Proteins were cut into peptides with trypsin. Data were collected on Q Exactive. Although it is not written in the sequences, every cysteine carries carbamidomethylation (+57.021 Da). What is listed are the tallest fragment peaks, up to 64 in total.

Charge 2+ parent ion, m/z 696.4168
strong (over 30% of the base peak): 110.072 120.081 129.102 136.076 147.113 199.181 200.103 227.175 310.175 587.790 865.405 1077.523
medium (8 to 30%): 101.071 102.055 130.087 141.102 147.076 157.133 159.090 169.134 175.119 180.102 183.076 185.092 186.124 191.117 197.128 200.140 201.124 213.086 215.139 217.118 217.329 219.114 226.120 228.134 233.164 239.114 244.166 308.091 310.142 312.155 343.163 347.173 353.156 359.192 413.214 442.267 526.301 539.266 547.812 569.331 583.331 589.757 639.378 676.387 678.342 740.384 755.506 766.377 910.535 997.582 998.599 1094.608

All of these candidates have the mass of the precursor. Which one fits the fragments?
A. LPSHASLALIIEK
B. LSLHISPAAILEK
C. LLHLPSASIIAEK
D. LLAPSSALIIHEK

LLAPSSALIIHEK, labeled D. The matched b and y ions number 1 for A, 2 for B, 3 for C and 11 for D.

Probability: 99%
Fragment assignments: 102.055 immonium E, 110.072 immonium H, 129.102 y1-H2O, 130.087 y1-NH3, 147.113 y1, 199.181 a2, 227.175 b2, 343.163 int APSS, 359.192 int SSAL, 413.214 y3, 526.301 y4, 547.812 y10 2+, 569.331 b6, 583.331 y11 2+, 639.378 y5, 910.535 y8, 997.582 y9, 1094.608 y10